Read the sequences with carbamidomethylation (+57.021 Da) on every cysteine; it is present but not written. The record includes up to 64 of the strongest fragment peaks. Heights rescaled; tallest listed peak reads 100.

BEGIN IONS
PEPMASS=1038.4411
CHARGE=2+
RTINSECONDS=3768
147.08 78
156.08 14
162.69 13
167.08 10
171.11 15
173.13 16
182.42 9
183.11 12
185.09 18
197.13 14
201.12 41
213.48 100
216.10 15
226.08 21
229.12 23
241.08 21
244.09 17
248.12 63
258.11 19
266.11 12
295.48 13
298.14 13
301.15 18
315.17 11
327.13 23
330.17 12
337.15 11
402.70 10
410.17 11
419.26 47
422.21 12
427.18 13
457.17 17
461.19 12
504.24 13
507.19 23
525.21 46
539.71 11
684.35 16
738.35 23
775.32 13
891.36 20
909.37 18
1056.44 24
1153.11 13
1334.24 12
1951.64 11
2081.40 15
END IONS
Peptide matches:
* ENGHSPSEAFNETVEEATQ	90%
Modified residues: none
Monoisotopic mass: 2074.8716 Da
Share of listed intensity explained: 35%
Bond coverage: 6 of 18
Source protein: Ketol-acid reductoisomerase, mitochondrial (ILV5, P06168)
Residues: 280-298
Observed mass: 2074.868 Da
Specificity: one end was not made by the enzyme
Stretches of unproven order: E1-N2, G3-S5, P6-A9, N11-A17
Explained peaks: 147.08 [y1], 248.12 [y2], 244.09 [b2], 525.21 [b5], 909.37 [b9], 1056.44 [b10], 301.15 [y3-H2O], 226.08 [b2-H2O], 507.19 [b5-H2O], 891.36 [b9-H2O], 216.10 [a2], 330.17 [int ETV]

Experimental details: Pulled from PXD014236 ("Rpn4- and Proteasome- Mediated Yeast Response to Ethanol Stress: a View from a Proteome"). Taxon: Saccharomyces cerevisiae. Enzyme: trypsin. Measurements were performed with Q Exactive HF as the instrument.